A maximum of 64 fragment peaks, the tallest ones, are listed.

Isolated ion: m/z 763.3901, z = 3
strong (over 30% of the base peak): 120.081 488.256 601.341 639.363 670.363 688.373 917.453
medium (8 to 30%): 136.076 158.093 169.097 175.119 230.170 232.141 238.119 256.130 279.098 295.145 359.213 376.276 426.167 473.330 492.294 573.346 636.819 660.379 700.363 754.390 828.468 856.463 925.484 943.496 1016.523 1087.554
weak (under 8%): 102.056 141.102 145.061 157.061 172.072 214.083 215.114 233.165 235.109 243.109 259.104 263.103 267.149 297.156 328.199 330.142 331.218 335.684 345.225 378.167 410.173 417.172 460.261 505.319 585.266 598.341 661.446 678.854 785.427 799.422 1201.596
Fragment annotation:
m/z 102.056: E immonium
m/z 120.081: F immonium
m/z 136.076: Y immonium
m/z 141.102: internal PA-28
m/z 145.061: internal SG
m/z 158.093: y1-17
m/z 169.097: internal PA
m/z 172.072: internal GN
m/z 175.119: y1
m/z 215.114: y2-17
m/z 230.170: tag ion
m/z 232.141: y2
m/z 235.109: internal DF-28
m/z 238.119: internal SPA-18
m/z 243.109: internal GNA
m/z 256.130: internal SPA
m/z 259.104: internal SGN
m/z 263.103: internal DF
m/z 267.149: internal FF-28
m/z 279.098: internal YD
m/z 295.145: internal FF
m/z 328.199: y3-17
m/z 330.142: internal SGNA
m/z 331.218: a1
m/z 345.225: y3
m/z 359.213: b1
m/z 378.167: internal VYD
m/z 410.173: internal DFF
m/z 426.167: internal YDF
m/z 460.261: a2
m/z 488.256: b2
m/z 492.294: y4
m/z 573.346: a3
m/z 601.341: b3
m/z 639.363: y5
m/z 660.379: a4
m/z 670.363: b4-18
m/z 688.373: b4
m/z 754.390: y6
m/z 785.427: b5
m/z 828.468: a6
m/z 856.463: b6
m/z 917.453: y7
m/z 925.484: b7-18
m/z 943.496: b7
m/z 1016.523: y8
m/z 1087.554: b9
m/z 1201.596: b10
Call: (+229.16)-EELSPASSGNAVYDFFIGR
Probability correct: 99%
Monoisotopic mass: 2287.1324 Da
Precursor mass error: +7.0 ppm
Intensity explained: 87%
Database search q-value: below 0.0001
From protein: Delta(14)-sterol reductase LBR (Lbr, Q3U9G9)
Protein positions: 365-383
Neutral mass: 2287.148 Da
Stretches of unproven order: S8-G9

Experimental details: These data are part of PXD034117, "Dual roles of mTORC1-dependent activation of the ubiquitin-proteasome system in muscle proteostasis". This one is from Mus musculus. Sample details: material: skeletal muscle. Digest: trypsin. Measured on Q Exactive HF.